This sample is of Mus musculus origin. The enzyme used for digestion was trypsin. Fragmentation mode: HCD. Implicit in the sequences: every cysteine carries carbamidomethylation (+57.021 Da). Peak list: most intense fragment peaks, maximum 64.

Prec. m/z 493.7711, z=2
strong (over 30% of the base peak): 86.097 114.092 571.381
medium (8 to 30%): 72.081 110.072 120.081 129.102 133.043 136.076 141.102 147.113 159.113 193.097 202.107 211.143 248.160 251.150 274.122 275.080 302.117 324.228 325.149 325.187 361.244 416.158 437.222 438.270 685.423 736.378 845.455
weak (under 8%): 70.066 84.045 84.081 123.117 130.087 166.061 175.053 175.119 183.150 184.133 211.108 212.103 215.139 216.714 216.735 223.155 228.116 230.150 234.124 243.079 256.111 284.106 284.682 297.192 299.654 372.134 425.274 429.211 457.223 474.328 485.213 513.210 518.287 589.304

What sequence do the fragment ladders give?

Precursor: m/z 493.7711; charge: 2+; neutral mass: 985.528 Da.

y ladder from the C-terminus, baseline water + proton = 19.018:
y1 147.113: +128.095 = K
y2 248.160: +101.047 = T
y3 361.244: +113.084 = L/I
y4 474.328: +113.084 = L/I
y5 571.381: +97.053 = P
y6 685.423: +114.042 = N
y7 845.455: +160.032 = C(+57.02)
Remainder from the last y ion to MH+: 141.08 = V with the terminal +42.01

b-ion ladder, read starting at the N-terminus, from a single proton (1.007):
b2 302.117: +301.110 = a gap that may be D + W (this step gives no order)
b3 416.158: +114.041 = N
b4 513.210: +97.052 = P

The peptide matched here is [+42.0106]-VCNPIITK; its mass is calculated as 985.527 Da. Caveat: nothing in these steps tells L from I.

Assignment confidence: very likely
Fragment assignments: 114.092 = a1, 571.381 = y5, 86.097 = imm. L/I, 248.160 = y2, 685.423 = y6, 361.244 = y3, 147.113 = y1, 274.122 = a2, 325.187 = int(NPI), 845.455 = y7, 133.043 = imm. C(cam), 302.117 = b2, 211.143 = int(PI), 129.102 = y1-H2O, 72.081 = imm. V, 416.158 = b3, 324.228 = int(PII), 275.080 = int(CN), 438.270 = int(NPII), 84.081 = imm. K-NH3, 130.087 = y1-NH3, 70.066 = imm. P, 183.150 = int(PI-CO), 212.103 = int(NP), 230.150 = y2-H2O, 425.274 = int(PIIT), 372.134 = int(CNP), 474.328 = y4, 513.210 = b4, 284.106 = b2-H2O, 215.139 = int(IT)